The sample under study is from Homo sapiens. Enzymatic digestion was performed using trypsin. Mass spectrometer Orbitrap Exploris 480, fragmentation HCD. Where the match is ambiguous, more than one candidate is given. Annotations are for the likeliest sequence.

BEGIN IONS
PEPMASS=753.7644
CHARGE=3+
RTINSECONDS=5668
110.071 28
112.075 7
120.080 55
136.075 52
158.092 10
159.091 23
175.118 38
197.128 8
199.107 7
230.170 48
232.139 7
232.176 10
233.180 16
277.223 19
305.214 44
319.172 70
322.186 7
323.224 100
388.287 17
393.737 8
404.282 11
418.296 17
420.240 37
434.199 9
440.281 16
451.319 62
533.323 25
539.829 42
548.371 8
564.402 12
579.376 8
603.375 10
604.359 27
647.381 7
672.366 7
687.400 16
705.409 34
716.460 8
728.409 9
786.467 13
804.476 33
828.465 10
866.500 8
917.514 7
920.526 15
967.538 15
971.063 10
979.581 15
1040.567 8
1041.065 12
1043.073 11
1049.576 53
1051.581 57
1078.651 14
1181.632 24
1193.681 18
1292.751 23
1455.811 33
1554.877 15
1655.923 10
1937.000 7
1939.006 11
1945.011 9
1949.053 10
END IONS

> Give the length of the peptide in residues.
Number of residues: 15.

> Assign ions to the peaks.
y1	175.118
y2	232.139
y3	319.172
y4	434.199
y5	866.500
y6	979.581
y7	1078.651
y7^2+	539.829
y8	1193.681
y9	1292.751
y10	1455.811
y10^2+	728.409
y11	1554.877
y12	1655.923
y12^2+	828.465
y14^2+	920.526
b1	420.240
b2	533.323
b3	604.359
b4	705.409
b5	804.476
b6	967.538
b8	1181.632
b12^2+	971.063
y1-17	158.092
b4-18	687.400
b5-18	786.467
Y immonium	136.075
cleaved tag	305.214

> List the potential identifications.
[TMTpro]-DLATVYVDVLK[TMTpro]DSGR
Match confidence: almost certain
Competing matches: none

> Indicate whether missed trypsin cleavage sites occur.
Yes, 1; the enzyme did not cut after K11.

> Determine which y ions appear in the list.
y1, y2, y3, y4, y5, y6, y7, y8, y9, y10, y11, y12 and y14.

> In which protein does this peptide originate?
Apolipoprotein A-I (APOA1, P02647), residues 37 to 51.